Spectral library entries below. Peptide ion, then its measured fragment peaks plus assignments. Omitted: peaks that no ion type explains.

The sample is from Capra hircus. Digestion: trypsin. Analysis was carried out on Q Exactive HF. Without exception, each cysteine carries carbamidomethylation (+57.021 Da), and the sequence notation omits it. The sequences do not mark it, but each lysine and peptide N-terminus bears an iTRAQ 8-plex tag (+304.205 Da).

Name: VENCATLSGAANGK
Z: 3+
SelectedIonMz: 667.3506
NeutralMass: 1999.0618
ms2:
  133.043: 175  # imm. C(cam)
  216.098: 198  # internal-SGA
  287.135: 84  # internal-SGAA
  305.210: 281  # tag ion
  376.280: 99  # a1+
  404.277: 807  # b1+
  451.315: 359  # y1+
  508.337: 1000  # y2+
  533.320: 408  # b2+
  605.357: 86  # y3-NH3+
  647.363: 415  # b3+
  779.394: 82  # a4+
  807.390: 359  # b4+
  878.425: 503  # b5+
  951.475: 109  # a6+
  961.471: 703  # b6-H2O+
  979.474: 364  # b6+
Confidence: high

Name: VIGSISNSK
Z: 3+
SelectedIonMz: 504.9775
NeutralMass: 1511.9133
ms2:
  305.210: 286  # tag ion
  376.284: 147  # a1+
  404.280: 1000  # b1+
  451.317: 235  # y1+
  517.359: 127  # b2+
  538.351: 210  # y2+
  574.388: 209  # b3+
  635.368: 112  # y3-NH3+
  643.407: 295  # b4-H2O+
  661.415: 218  # b4+
  739.427: 109  # y4+
Confidence: very high

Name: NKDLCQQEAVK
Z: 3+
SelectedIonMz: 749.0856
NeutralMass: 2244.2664
ms2:
  101.071: 188  # imm. Q
  133.043: 95  # imm. C(cam)
  305.210: 196  # tag ion
  391.255: 75  # a1+
  419.253: 329  # b1+
  426.282: 100  # b2++
  451.314: 682  # y1+
  483.791: 1000  # b3++
  540.330: 190  # b4++
  550.381: 252  # y2+
  620.347: 131  # b5++
  621.419: 204  # y3+
  684.379: 231  # b6++
  812.924: 149  # b8++
  861.485: 116  # y5-NH3+
  878.512: 75  # y5+
Confidence: high

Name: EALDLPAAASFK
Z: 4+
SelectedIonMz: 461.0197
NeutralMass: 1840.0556
ms2:
  102.055: 98  # imm. E
  143.082: 97  # internal-AA
  157.134: 76  # internal-AL-CO
  169.097: 583  # internal-PA
  185.128: 49  # internal-AL
  240.134: 470  # internal-PAA
  299.695: 53  # y2++
  300.156: 99  # internal-ALD
  305.209: 217  # tag ion
  433.308: 149  # y1-H2O+
  434.251: 738  # b1+
  451.314: 831  # y1+
  477.293: 42  # a2+
  505.288: 608  # b2+
  590.376: 47  # a3+
  598.380: 196  # y2+
  618.374: 94  # b3+
  685.410: 109  # y3+
  715.385: 53  # b4-H2O+
  733.398: 1000  # b4+
  756.455: 90  # y4+
  827.495: 60  # y5+
  828.488: 68  # b5-H2O+
  846.483: 327  # b5+
  898.529: 62  # y6+
Confidence: very high